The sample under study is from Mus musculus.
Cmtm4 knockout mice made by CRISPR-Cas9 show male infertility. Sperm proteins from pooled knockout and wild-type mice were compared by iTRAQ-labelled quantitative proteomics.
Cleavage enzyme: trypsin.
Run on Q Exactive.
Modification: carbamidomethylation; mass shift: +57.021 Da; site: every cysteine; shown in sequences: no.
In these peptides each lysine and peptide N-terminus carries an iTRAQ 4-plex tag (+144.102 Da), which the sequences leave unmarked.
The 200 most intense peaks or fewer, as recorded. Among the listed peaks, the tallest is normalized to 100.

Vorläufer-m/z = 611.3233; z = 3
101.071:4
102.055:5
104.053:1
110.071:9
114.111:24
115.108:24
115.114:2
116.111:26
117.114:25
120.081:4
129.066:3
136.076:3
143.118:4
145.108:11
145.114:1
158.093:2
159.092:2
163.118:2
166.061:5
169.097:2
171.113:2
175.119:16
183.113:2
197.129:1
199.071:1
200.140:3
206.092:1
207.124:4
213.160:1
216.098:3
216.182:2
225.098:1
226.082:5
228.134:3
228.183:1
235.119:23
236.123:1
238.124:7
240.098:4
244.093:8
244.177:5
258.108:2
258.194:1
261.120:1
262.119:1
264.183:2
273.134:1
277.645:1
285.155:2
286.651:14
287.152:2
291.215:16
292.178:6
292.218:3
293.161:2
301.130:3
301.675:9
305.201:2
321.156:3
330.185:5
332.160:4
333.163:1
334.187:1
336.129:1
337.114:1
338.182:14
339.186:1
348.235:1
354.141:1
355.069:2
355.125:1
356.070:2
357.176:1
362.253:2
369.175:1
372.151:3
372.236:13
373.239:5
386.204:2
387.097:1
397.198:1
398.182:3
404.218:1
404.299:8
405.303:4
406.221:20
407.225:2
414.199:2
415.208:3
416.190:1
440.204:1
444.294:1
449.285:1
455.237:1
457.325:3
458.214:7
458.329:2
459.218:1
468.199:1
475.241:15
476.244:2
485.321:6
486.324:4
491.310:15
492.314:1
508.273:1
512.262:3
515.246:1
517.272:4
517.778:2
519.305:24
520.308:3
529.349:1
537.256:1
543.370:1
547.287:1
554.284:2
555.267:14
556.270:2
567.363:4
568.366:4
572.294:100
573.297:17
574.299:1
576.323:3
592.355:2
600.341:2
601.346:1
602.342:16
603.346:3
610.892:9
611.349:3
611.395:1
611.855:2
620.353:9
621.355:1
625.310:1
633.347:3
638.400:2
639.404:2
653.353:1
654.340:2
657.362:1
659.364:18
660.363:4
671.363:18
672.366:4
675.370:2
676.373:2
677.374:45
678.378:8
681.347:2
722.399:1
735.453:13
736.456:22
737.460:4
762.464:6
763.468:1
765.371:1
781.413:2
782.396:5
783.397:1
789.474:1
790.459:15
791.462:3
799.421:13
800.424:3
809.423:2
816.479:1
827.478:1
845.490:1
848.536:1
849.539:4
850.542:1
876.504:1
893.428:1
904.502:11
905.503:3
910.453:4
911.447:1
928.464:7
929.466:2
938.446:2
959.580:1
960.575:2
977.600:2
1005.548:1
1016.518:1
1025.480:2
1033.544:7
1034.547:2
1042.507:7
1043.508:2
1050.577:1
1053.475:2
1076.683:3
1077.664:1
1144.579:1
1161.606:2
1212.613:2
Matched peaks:
y1 +R 175.119
y2 +Y 338.182
y3 +H 475.241
y3++ 238.124
y4 +P 572.294
y4++ 286.651
y5 +V 671.363
y6 +Q 799.421
y7 +E 928.464
y8 +N 1042.507
y10 +GL 1212.613
b1 +F 292.178
b2 +N 406.221
b3 +L 519.305
b4 +T 620.353
b5 +G 677.374
b6 +L 790.459
b7 +N 904.502
b8 +E 1033.544
b9 +Q 1161.606
y1-NH3 158.093
y2-NH3 321.156
y3-NH3 458.214
y4-H2O 554.284
y4-NH3 555.267
y5-NH3 654.340
y6-NH3 782.396
y7-H2O 910.453
y8-NH3 1025.480
b4-H2O 602.342
b5-H2O 659.364
b8-NH3 1016.518
b9-NH3 1144.579
a1 264.183
a3 491.310
a4 592.355
a6 762.464
a7 876.504
a8 1005.548
GL-CO internal 143.118
GL internal 171.113
VP internal 197.129
NL-CO internal 200.140
PH-CO internal 207.124
NE-CO internal 216.098
NE-H2O internal 226.082
NL internal 228.134
PH internal 235.119
EQ-H2O internal 240.098
NE internal 244.093
EQ internal 258.108
HY-CO internal 273.134
GLN internal 285.155
HY internal 301.130
VPH internal 334.187
NEQ-H2O internal 354.141
LNE internal 357.176
NEQ internal 372.151
NLTG internal 386.204
PHY internal 398.182
GLNE internal 414.199
Imm-Q 101.071
Imm-E 102.055
Imm-H 110.071
Imm-F 120.081
Imm-Y 136.076
cleaved tag 145.108
reporter 114.111
reporter 115.108
reporter 115.114
reporter 116.111
reporter 117.114
PH internal iso1 236.123
y4++ iso1 287.152
y2 iso1 339.186
b2 iso1 407.225
y3-NH3 iso1 459.218
y3 iso1 476.244
a3 iso1 492.314
b3 iso1 520.308
y4-NH3 iso1 556.270
y4 iso1 573.297
y4 iso2 574.299
b4-H2O iso1 603.346
b4 iso1 621.355
b5-H2O iso1 660.363
y5 iso1 672.366
b5 iso1 678.378
a6 iso1 763.468
y6-NH3 iso1 783.397
b6 iso1 791.462
y6 iso1 800.424
b7 iso1 905.503
y7 iso1 929.466
b8 iso1 1034.547
y8 iso1 1043.508
Possible sequences:
* FNLTGLNEQVPHYR, probability 99%
Mods: only the fixed ones
Error: -1.0 ppm
Matched intensity: 72%
Cleavages seen: 13 of 13
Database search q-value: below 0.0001
Residues the ladder does not order: none